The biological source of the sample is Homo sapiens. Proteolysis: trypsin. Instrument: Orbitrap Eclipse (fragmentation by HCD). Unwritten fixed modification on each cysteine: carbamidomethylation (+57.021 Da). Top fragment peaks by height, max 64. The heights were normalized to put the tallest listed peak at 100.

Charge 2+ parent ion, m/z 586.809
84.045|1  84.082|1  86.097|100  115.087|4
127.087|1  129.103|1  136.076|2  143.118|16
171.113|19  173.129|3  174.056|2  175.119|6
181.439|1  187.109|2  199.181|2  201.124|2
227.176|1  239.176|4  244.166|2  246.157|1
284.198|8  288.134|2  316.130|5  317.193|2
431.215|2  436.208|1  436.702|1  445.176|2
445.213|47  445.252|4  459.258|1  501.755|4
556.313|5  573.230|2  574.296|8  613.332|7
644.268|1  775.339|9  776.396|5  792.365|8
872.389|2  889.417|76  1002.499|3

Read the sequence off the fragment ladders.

Precursor: m/z 586.809; charge: 2+; neutral mass: 1171.603 Da.

Stepping through the y ions from the C-terminus, beginning from water plus a proton (19.018):
y1 175.119: +156.101 = R
y2 246.157: +71.038 = A
y3 317.193: +71.036 = A
y4 445.252: +128.059 = Q
y5 574.296: +129.044 = E
y? 792.365: +218.069 = a gap that may be A + M(+15.99), or M + S (this step gives no order)
y? 889.417: +97.052 = P
y? 1002.499: +113.082 = L/I
Last y ion to whole peptide (MH+): 170.11 = a gap that may be A + V, or G + L/I (this step gives no order)

From a start of one proton (1.007), the b ions read from the N-terminal end:
b2 171.113: +170.106 = a gap that may be A + V, or G + L/I (this step gives no order)
b3 284.198: +113.085 = L/I

From these steps alone: (170.106 Da)LP(218.069 Da)EQAAR. Any L could be I.

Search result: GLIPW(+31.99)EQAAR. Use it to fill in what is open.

170.106: GL, 170.106 by calculation
218.069: W(+31.99), 218.069 by calculation
The peptide's calculated mass is 1171.599 Da.

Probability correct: 90%
Fragment matches:
ion	m/z
Imm-E-H2O	84.045
Imm-L/I	86.097
a2+	143.118
b2+	171.113
y1+	175.119
internal LI-CO	199.181
internal LI	227.176
y2+	246.157
b3+	284.198
internal PW(+31.99)-CO	288.134
internal PW(+31.99)	316.130
y3+	317.193
y7-H2O++	436.208
y7-NH3++	436.702
internal PW(+31.99)E	445.176
y7++	445.213
y4+	445.252
y8++	501.755
internal PW(+31.99)EQ	573.230
y5+	574.296
internal PW(+31.99)EQA	644.268
y6-NH3+	775.339
y6+	792.365
y7-NH3+	872.389
y7+	889.417
y8+	1002.499